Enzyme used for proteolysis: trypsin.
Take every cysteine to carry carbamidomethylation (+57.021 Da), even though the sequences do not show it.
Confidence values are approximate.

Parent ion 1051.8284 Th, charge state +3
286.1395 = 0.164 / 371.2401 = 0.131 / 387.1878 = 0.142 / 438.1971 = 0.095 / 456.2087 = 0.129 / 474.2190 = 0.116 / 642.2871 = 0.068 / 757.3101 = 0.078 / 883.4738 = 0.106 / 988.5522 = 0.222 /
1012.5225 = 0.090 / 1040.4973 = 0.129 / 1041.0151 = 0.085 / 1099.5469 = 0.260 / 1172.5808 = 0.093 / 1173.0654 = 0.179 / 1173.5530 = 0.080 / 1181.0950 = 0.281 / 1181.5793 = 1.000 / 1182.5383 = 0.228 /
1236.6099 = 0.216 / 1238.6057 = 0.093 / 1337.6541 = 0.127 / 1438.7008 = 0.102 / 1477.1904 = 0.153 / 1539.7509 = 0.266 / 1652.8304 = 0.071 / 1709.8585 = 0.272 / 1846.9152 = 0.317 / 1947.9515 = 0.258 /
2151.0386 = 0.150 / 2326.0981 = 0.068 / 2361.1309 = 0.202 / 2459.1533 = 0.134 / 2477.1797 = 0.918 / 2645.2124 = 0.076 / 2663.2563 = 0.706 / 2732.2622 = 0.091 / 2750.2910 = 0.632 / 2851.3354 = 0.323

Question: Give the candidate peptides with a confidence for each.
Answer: {"TTTTSWDPNAMTHGITTTHSEQQQQPVR": "confident"}

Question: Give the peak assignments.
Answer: {"b3-H2O": 286.1395, "y3": 371.2401, "b4-H2O": 387.1878, "b5-H2O": 474.2190, "y7": 883.4738, "y8": 1012.5225, "y9": 1099.5469, "y10": 1236.6099, "y11": 1337.6541, "y12": 1438.7008, "y13": 1539.7509, "y14": 1652.8304, "y15": 1709.8585, "y16": 1846.9152, "y17": 1947.9515, "y21": 2361.1309, "y22-NH3": 2459.1533, "y23-NH3": 2645.2124, "y24-NH3": 2732.2622}